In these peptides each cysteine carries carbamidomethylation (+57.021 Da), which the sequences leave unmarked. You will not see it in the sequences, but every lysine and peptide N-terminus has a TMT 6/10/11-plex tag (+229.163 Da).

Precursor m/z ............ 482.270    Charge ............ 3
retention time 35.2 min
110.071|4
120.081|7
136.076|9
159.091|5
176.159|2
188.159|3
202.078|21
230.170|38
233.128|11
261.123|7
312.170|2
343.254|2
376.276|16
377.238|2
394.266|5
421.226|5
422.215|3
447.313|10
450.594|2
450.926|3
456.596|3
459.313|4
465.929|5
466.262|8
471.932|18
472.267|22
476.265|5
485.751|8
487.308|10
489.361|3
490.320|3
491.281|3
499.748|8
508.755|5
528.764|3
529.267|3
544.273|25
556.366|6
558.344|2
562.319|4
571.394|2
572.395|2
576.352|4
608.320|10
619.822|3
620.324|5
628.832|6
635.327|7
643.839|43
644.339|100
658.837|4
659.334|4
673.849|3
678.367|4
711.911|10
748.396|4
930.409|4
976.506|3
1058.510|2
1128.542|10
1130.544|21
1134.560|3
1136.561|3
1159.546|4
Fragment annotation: imm. F (120.081); imm. W (159.091); tag ion (230.170); y1 (376.276); b1 (377.238); y2 (447.313); precursor-H2O^3 (476.265); b2 (491.281); b3 (562.319); b4 (748.396)
Peptide call: FNAWVEAK with a sodium ion in place of a proton (+21.982 Da) (unlocalised), probability 40% / something else, probability 60%
Neutral mass: 1443.788 Da

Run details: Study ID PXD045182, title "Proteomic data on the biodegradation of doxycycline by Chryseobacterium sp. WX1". Origin (species): Chryseobacterium sp. P567. Conditions of this sample: strain: WX1; material: cells; time: 24 h; medium: doxycycline degradation medium. The peptides come from proteins digested with trypsin. The instrument was Orbitrap Exploris 480, and the fragmentation method was HCD.